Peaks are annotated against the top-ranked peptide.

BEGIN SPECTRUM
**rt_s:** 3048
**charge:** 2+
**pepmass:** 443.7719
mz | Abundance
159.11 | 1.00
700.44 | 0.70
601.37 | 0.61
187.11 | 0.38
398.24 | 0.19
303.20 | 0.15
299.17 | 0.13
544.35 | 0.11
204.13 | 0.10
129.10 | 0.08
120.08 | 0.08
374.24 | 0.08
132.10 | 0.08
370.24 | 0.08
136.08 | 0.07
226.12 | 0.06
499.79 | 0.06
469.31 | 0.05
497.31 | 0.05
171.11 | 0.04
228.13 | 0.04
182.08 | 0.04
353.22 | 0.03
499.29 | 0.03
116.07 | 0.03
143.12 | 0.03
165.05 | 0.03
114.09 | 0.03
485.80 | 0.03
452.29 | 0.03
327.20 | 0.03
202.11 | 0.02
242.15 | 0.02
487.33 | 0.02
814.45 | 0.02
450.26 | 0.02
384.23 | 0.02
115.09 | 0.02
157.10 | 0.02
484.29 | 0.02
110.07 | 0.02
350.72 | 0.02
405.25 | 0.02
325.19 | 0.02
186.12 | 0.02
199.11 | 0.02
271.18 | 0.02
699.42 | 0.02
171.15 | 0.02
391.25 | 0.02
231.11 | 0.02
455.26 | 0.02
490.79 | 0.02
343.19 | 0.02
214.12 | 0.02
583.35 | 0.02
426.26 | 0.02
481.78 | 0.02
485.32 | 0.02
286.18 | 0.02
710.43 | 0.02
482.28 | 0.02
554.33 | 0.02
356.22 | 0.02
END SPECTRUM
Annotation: {"129.10": "y1-H2O", "143.12": "int GL-CO", "157.10": "int VG", "159.11": "a2", "171.11": "int GL", "186.12": "y2-H2O", "187.11": "b2", "204.13": "y2", "214.12": "int VGG", "228.13": "int GGL", "242.15": "int GLA", "286.18": "b3", "299.17": "int GGLA", "303.20": "y3", "325.19": "b4-H2O", "327.20": "int VGGL", "350.72": "y8++", "374.24": "y4", "487.33": "y5", "544.35": "y6", "601.37": "y7", "700.44": "y8"}
Ranking:
#1 SVVGGLAVGK, 99%
Modified residues: none
Chemical formula: C39H71N11O12
Error: +1.0 ppm
Matched intensity: 71%
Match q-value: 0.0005
Protein match: H(+)/Cl(-) exchange transporter 7 (CLCN7, P51798)
Location: 237-246

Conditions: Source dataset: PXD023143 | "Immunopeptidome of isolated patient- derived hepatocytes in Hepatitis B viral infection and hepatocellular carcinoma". The biological source of the sample is Homo sapiens. Conditions of this sample: extract: HLA-I bound peptides (immunoprecipitation). These peptides were analyzed without prior protease digestion. The instrument was Orbitrap Fusion Lumos, and the fragmentation method was HCD.